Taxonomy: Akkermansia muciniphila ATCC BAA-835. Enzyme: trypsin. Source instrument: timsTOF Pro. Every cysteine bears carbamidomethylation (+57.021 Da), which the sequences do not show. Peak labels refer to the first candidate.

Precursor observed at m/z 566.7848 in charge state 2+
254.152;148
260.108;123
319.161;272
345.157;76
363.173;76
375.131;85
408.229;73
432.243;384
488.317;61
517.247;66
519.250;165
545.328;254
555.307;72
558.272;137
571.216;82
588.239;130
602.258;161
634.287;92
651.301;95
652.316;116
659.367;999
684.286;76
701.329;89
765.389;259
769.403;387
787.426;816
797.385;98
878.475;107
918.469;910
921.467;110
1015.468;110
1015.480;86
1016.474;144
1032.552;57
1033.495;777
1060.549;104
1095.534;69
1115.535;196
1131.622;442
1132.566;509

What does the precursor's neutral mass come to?
The expression (m/z − 1.00728) × 2 evaluates to 1131.555 Da.

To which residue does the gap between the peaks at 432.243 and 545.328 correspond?
A difference of 113.085 is observed; it matches leucine or isoleucine (L/I), residue mass 113.084.

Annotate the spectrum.
659.367 is y6; 918.469 is y8; 787.426 is y7; 1033.495 is y9; 1132.566 is precursor; 432.243 is y4; 319.161 is y3; 545.328 is y5; 1016.474 is y9-NH3; 558.272 is precursor-NH3(2+); 588.239 is b5; 797.385 is b7-NH3; 701.329 is b6; 1015.480 is y9-H2O; 375.131 is internal DMQ; 571.216 is b5-NH3; 517.247 is y9(2+)

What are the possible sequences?
VDMQNILGDK, 99%